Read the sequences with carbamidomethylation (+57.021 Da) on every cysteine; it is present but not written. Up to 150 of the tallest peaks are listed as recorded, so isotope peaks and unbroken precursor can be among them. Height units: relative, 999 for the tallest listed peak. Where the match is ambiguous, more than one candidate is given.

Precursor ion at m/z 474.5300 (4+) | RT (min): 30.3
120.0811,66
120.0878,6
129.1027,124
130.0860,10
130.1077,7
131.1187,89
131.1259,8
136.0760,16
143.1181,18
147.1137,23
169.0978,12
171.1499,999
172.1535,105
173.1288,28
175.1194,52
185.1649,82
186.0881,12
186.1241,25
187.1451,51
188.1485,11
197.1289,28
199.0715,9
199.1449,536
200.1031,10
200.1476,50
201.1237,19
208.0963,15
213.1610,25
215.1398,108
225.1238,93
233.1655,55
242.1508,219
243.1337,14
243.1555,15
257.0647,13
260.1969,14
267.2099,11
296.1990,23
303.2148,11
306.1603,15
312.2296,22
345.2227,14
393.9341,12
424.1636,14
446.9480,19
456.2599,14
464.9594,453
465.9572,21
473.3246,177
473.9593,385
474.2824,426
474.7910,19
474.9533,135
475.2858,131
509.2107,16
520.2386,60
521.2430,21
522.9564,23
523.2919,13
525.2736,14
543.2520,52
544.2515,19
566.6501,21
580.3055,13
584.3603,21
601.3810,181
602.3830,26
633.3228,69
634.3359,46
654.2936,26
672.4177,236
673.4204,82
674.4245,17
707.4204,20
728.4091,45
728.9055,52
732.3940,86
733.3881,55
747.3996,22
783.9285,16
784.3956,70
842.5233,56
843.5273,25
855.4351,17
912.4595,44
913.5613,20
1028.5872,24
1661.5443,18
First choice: VVIQGKNQDAGLAQGLRK
Match confidence: 0.99
Molecular formula: C81H143N27O25
Precursor error: +8.5 ppm
Matched intensity: 48%
Precursor neutral mass: 1894.091 Da
Residues whose order the peaks leave open: G5-Q8, G11-L12, Q14-L16
Explained peaks: y1-H2O = 129.1027, y1-NH3 = 130.0860, y1-H2O 13C = 130.1077, y1 = 147.1137, a2 = 171.1499, a2 13C = 172.1535, int VI-CO = 185.1649, int QG = 186.0881, int GK = 186.1241, b2 = 199.1449, int AQ = 200.1031, b2 13C = 200.1476, int VI = 213.1610, int IQ = 242.1508, int IQ 13C = 243.1555, y2 = 303.2148, b3 = 312.2296, y5 = 601.3810, y5 13C = 602.3830, y6 = 672.4177, y6 13C = 673.4204, y6 13C2 = 674.4245, y14^2+ = 728.4091, y14^2+ 13C = 728.9055, y15-NH3^2+ = 783.9285, y8 = 842.5233, y8 13C = 843.5273, y9 = 913.5613, y10 = 1028.5872

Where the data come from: Species: Homo sapiens. The proteins underwent trypsin digestion. The data were collected using HCD fragmentation.